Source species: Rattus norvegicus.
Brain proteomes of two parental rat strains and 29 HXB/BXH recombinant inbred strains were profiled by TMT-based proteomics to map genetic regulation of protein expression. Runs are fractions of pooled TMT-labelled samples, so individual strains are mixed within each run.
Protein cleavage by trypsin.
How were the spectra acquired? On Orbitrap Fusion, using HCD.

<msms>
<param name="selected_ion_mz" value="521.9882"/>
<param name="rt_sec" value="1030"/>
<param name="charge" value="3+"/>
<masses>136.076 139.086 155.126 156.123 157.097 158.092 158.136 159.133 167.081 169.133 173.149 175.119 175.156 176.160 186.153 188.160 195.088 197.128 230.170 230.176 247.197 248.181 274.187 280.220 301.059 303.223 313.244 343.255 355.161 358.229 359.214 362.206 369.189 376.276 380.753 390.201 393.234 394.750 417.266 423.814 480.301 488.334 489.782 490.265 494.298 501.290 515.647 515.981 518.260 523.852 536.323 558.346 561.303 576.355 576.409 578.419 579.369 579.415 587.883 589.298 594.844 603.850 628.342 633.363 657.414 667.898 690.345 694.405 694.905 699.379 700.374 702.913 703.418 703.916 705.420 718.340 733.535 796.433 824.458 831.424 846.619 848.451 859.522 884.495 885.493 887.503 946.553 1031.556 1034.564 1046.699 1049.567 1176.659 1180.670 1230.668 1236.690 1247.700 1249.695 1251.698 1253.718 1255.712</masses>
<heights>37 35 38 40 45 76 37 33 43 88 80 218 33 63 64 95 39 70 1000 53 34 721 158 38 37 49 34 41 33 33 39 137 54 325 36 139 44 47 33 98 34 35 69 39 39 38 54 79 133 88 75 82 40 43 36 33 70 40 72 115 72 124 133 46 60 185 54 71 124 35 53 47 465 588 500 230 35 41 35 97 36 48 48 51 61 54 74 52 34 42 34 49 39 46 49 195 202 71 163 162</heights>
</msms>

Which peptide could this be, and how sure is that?
(+229.16)-C(+57.02)QAELK(+229.16)K(+229.16)
Assignment confidence: 0.99

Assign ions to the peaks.
| m/z | ion |
|---|---|
| 230.170 | cleaved tag |
| 362.206 | a1 |
| 376.276 | y1 |
| 390.201 | b1 |
| 423.814 | y3(2+) |
| 488.334 | y4(2+) |
| 490.265 | a2 |
| 515.981 | precursor-H2O(3+) |
| 518.260 | b2 |
| 523.852 | y5(2+) |
| 561.303 | a3 |
| 579.369 | y6-NH3(2+) |
| 587.883 | y6(2+) |
| 589.298 | b3 |
| 594.844 | b6(2+) |
| 690.345 | a4 |
| 718.340 | b4 |
| 733.535 | y2 |
| 831.424 | b5 |
| 846.619 | y3 |
| 1046.699 | y5 |